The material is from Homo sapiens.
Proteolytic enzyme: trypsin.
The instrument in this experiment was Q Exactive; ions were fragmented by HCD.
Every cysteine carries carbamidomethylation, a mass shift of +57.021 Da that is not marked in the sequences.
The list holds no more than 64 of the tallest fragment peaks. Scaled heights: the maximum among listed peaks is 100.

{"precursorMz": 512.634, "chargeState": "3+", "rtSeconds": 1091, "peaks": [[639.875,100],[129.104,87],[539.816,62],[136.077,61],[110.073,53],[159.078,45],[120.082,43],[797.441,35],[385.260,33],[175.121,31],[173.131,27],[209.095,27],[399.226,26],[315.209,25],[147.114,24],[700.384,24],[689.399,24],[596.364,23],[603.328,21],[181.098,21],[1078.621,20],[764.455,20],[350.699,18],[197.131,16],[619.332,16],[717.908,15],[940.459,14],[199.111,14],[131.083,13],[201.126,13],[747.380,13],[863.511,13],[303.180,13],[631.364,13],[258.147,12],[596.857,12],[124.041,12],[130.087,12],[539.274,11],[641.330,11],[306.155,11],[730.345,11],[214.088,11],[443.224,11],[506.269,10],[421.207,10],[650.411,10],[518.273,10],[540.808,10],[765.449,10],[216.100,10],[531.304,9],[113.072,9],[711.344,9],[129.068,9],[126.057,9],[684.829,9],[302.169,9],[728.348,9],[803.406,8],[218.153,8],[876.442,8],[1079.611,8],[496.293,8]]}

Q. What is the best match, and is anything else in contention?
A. TGVSISQVNHKPLR
Assignment confidence: 0.99

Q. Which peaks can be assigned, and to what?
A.
ion	m/z
y11++	639.875
y9++	539.816
imm(H)	110.073
b2	159.078
y3	385.260
y1	175.121
y12++	689.399
y10++	596.364
y9	1078.621
y6	764.455
y13++	717.908
a2	131.083
y7	863.511
y11-NH3++	631.364
b3	258.147
y5	650.411
y9-NH3++	531.304
y8++	496.293

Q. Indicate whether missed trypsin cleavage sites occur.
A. Missed sites: 0.